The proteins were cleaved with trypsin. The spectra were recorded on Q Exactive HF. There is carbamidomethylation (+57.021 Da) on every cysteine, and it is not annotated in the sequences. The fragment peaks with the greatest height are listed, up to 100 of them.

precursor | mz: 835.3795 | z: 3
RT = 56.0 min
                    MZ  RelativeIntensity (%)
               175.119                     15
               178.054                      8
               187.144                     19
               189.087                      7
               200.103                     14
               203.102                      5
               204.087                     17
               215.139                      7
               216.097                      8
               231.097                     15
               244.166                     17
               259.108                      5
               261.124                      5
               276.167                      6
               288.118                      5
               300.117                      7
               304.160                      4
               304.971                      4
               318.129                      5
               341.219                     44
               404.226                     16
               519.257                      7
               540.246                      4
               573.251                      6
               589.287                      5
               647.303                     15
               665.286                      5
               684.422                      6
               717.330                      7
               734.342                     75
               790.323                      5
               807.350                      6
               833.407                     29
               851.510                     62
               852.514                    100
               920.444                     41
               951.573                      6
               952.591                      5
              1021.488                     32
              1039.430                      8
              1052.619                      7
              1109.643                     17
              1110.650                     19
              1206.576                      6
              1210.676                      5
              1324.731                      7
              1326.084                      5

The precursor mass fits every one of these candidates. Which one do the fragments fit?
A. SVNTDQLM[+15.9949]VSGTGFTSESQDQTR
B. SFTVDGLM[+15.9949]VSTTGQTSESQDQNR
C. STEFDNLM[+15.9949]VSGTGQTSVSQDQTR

Answer: C

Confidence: almost certain, 99%
Ions assigned:
| m/z | ion |
|---|---|
| 175.119 | y1 |
| 189.087 | b2 |
| 216.097 | internal GTG |
| 276.167 | y2 |
| 300.117 | b3-H2O |
| 318.129 | b3 |
| 404.226 | y3 |
| 519.257 | y4 |
| 647.303 | y5 |
| 734.342 | y6 |
| 790.323 | b7-NH3 |
| 807.350 | b7 |
| 833.407 | y7 |
| 920.444 | y8 |
| 1021.488 | y9 |
| 1206.576 | y11 |